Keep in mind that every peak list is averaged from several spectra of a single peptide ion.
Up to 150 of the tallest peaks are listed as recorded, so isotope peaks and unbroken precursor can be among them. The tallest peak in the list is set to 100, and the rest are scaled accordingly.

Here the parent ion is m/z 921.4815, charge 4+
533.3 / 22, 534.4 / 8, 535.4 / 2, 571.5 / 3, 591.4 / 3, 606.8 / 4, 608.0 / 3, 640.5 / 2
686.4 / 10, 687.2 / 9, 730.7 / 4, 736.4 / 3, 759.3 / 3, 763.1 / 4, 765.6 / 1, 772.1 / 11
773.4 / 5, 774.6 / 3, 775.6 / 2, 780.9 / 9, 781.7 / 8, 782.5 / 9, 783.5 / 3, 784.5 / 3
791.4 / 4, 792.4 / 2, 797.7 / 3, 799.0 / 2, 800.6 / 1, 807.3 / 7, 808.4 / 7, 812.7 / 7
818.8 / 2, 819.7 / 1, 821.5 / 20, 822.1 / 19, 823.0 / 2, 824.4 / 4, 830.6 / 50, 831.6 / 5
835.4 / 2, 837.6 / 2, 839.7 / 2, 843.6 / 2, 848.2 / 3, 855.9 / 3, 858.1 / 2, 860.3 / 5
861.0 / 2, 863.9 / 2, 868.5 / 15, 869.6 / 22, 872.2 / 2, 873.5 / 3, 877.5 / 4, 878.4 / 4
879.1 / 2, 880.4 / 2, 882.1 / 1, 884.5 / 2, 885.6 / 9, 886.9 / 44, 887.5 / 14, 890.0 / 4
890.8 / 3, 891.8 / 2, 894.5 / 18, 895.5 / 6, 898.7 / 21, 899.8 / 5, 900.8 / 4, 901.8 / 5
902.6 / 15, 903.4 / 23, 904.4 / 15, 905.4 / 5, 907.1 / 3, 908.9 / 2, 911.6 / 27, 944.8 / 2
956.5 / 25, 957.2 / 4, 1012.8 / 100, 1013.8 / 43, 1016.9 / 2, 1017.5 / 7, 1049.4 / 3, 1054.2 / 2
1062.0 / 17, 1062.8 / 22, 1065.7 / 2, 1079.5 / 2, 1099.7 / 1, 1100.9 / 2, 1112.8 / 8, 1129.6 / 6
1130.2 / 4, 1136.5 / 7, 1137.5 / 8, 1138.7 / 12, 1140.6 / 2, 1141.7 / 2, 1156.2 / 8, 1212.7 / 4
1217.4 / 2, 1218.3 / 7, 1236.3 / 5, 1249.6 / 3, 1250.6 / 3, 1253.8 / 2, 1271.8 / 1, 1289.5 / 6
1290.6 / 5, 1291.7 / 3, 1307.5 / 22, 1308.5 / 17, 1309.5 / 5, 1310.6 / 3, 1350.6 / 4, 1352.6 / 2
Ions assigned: 1012.8 = y17++ or y8 | 830.6 = b15++ | 886.9 = b16++ | 1307.5 = y23++ | 898.7 = y7 or y15++ | 1062.0 = y18++ | 780.9 = b14++ | 1156.2 = y20++ or b21++ | 1212.7 = b11
Top hit: LYLVRPEQAAAC(+57.02)STVLDPNVLVTC(+57.02)NKPQQEIR [0.90]
Modified residues: carbamidomethylation on C12 and carbamidomethylation on C24; Molecular formula: C159H264N46O50S2; Bond coverage: 5 of 31; Species: Rattus norvegicus; Order not fixed by the main ion series: L1-A9, C12-T14, D17-R32

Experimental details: The biological material was derived from Rattus norvegicus. Fragmented by CID. Fragments were measured at unit resolution, so match them within 0.5 m/z.